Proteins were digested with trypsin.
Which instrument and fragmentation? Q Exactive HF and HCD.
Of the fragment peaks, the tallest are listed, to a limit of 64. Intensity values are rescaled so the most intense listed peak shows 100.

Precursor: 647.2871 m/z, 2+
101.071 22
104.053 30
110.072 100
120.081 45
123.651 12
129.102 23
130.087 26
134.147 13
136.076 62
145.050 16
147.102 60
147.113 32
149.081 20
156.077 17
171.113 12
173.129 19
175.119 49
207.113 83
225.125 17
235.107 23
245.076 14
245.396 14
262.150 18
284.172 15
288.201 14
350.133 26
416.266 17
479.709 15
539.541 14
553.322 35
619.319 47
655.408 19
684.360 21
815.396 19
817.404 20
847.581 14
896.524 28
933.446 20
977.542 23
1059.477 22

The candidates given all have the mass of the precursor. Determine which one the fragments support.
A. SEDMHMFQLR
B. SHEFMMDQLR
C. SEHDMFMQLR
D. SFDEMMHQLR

Choice D (SFDEMMHQLR).

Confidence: strong, 90%
Explained peaks: 101.071 -> imm(Q); 104.053 -> imm(M); 110.072 -> imm(H); 120.081 -> imm(F); 175.119 -> y1; 207.113 -> a2; 235.107 -> b2; 245.076 -> internal DE; 288.201 -> y2; 350.133 -> b3; 416.266 -> y3; 553.322 -> y4; 684.360 -> y5; 815.396 -> y6; 1059.477 -> y8